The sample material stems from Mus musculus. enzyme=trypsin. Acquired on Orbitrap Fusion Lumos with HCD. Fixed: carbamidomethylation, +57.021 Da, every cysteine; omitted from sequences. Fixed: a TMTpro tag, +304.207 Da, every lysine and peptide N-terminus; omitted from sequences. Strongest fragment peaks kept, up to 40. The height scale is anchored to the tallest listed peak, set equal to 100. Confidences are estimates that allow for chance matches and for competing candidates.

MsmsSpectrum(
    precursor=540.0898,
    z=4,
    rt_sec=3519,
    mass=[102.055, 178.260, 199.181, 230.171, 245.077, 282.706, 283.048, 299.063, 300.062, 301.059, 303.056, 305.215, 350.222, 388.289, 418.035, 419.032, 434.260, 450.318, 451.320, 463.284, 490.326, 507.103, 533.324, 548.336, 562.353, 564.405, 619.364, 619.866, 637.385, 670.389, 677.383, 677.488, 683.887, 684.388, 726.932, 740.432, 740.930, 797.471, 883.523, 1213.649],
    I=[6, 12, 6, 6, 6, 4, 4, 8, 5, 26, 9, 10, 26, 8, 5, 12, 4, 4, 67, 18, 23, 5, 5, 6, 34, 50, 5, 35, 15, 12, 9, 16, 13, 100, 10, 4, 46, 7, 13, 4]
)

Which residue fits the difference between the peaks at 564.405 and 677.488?
Peak-to-peak difference 113.083; matches leucine or isoleucine (L/I), residue mass 113.084.

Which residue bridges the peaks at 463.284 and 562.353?
Peak-to-peak difference 99.069; matches valine (V), residue mass 99.068.

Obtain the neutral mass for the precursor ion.
2156.330 Da; that is (m/z − 1.00728) times 4.

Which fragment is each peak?
imm(E) (102.06); int(DE) (245.08); y2(2+) (282.71); tag ion (305.22); y1 (451.32); b2 (463.28); int(KD) (548.34); b3 (562.35); y2 (564.41); b6(2+) (619.87); int(EKD) (677.38); y3 (677.49); b7(2+) (684.39); b8(2+) (740.93); b9(2+) (797.47)

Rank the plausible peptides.
TGVEKDEIILK
ID confidence: 0.99

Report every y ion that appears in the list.
y1, y2 and y3.

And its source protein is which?
Titin (Ttn, A2ASS6), residues 13462 to 13472.